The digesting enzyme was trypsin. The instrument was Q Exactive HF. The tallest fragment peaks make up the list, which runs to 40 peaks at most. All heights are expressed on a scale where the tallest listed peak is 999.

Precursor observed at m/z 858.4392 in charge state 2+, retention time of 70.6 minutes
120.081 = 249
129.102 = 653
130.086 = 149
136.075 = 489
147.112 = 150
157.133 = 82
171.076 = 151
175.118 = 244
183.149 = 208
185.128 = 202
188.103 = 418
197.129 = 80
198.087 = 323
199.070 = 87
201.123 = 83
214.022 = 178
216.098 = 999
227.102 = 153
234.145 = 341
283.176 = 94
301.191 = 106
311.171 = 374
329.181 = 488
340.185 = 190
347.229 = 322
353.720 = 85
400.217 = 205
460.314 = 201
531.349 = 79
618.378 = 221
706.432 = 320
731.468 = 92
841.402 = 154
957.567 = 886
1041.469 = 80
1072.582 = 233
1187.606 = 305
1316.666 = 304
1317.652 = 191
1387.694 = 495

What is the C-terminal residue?
Lysine, i.e. K.

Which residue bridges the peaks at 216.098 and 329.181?
Spacing 113.083 -> leucine or isoleucine (L/I), residue mass 113.084.

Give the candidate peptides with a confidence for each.
NTLAEDDPELSAIISK (prob. 99%)

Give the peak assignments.
216.10 b2, 957.57 y9, 129.10 y1-H2O, 1387.69 y13, 329.18 b3, 188.10 a2, 311.17 b3-H2O, 234.15 y2, 198.09 b2-H2O, 347.23 y3, 1187.61 y11, 1316.67 y12, 1072.58 y10, 618.38 y6, 400.22 b4, 185.13 internal LA, 460.31 y4, 340.19 internal PEL, 227.10 internal PE, 147.11 y1, 130.09 y1-NH3, 301.19 a3, 731.47 y7, 199.07 b2-NH3, 201.12 internal LS, 157.13 internal LA-CO, 531.35 y5

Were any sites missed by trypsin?
Zero.